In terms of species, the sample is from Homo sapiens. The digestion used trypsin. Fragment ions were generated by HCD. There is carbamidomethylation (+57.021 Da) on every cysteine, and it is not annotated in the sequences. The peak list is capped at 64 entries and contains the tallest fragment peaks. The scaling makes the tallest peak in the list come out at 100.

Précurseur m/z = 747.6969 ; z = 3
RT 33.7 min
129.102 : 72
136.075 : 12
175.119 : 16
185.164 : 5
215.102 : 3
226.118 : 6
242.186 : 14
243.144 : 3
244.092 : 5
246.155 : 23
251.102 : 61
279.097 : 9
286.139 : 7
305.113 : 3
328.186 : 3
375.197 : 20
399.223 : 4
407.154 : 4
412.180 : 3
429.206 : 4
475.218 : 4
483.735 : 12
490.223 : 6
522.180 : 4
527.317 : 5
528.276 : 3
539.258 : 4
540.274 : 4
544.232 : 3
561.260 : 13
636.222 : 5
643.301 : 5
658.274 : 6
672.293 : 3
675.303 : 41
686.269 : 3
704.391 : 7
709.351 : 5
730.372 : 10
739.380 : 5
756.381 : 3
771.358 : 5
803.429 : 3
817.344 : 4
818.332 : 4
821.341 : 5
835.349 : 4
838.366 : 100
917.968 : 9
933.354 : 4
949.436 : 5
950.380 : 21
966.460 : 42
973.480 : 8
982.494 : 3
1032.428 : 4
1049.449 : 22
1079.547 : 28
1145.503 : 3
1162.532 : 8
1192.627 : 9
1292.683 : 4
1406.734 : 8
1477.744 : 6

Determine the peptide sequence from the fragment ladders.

With m/z 747.6969 and charge 3+, the precursor has a neutral mass of 2240.069 Da.

Reading the y ions from the C-terminus, with water plus a proton (19.018) as the start:
y1 175.119: +156.101 = R
y2 246.155: +71.036 = A
y3 375.197: +129.042 = E
y4 490.223: +115.026 = D
y5 561.260: +71.037 = A
y6 675.303: +114.043 = N
y7 838.366: +163.063 = Y
y8 966.460: +128.094 = K
y9 1079.547: +113.087 = L/I
y10 1192.627: +113.080 = L/I
y12 1406.734: +214.107 = possibly D + V (order not shown)
MH+ minus the last y ion: 834.34 = residues left unassigned

b series, reading in from the N-terminus, initial value a proton (1.007):
b2 279.097: +278.090 = possibly D + Y, or F + M, or M + M(+15.99) (order not shown)
b3 407.154: +128.057 = Q
b4 522.180: +115.026 = D
b5 636.222: +114.042 = N
b7 835.349: +199.127 = possibly A + K (order not shown)
b8 950.380: +115.031 = D
b9 1049.449: +99.069 = V
b10 1162.532: +113.083 = L/I

Together the steps give <278.090>QDN<199.127>DVLLKYNADEAR, with each open stretch written as its mass. Leu and Ile weigh the same, so both are written L.

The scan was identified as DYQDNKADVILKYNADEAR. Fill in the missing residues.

278.090 Da is DY, whose residues add up to 278.090.
199.127 Da is KA, whose residues add up to 199.132.
Total: 2240.071 Da calculated, 2240.069 Da from the precursor.

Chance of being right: 0.99
Fragment assignments:
ion	m/z
y1	175.119
y2	246.155
y3	375.197
y4	490.223
y5	561.260
y6	675.303
y7	838.366
y8	966.460
y8^2	483.735
y9	1079.547
y9^2	540.274
y10	1192.627
y12	1406.734
y13	1477.744
y13^2	739.380
y14^2	803.429
y16^2	917.968
y18^3	709.351
b2	279.097
b3	407.154
b4	522.180
b5	636.222
b7	835.349
b8	950.380
b9	1049.449
b10	1162.532
y5-17	544.232
y6-17	658.274
y7-17	821.341
y8-17	949.436
y8-17^2	475.218
y13-18^2	730.372
y17-17^2	973.480
b7-18	817.344
b7-17	818.332
b8-17	933.354
b9-17	1032.428
b10-17	1145.503
a2	251.102
internal DV	215.102
internal LK	242.186
internal NK	243.144
internal QD	244.092
internal ADV	286.139
internal DVI	328.186
internal ADVI	399.223
internal DNKA	429.206
Imm-Y	136.075